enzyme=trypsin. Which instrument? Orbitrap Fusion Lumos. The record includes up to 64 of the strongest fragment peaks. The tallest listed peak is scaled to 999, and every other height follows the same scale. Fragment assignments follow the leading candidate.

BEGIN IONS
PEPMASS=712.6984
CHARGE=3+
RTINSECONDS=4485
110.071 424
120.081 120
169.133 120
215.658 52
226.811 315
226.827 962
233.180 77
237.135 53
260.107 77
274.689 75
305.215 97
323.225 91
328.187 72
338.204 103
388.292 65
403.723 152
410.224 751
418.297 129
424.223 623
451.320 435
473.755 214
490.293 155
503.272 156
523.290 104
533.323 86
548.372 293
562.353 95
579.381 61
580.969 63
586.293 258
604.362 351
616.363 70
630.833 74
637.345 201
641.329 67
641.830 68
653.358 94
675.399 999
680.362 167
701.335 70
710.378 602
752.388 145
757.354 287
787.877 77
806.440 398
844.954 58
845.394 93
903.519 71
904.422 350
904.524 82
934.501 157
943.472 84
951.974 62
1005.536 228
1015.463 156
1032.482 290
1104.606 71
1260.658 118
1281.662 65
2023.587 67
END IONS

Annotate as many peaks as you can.
b4 (675.399), b5 (806.440), b3 (604.362), y8 (904.422), y9 (1032.482), y7 (757.354), y5 (586.293), b7 (1005.536), b6 (934.501), y9-17 (1015.463), b1 (418.297), immonium F (120.081), intact tag (305.215), b8 (1104.606)

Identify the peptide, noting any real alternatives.
[+304.2071]-LGEAMQAVQFGNPAERN, probability 99%

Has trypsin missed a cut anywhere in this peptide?
Cleavage did not occur after R16; the total is 1.

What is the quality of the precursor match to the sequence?
-1.0 ppm, based on a calculated m/z of 712.6991.

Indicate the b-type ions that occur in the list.
b1, b3, b4, b5, b6, b7 and b8.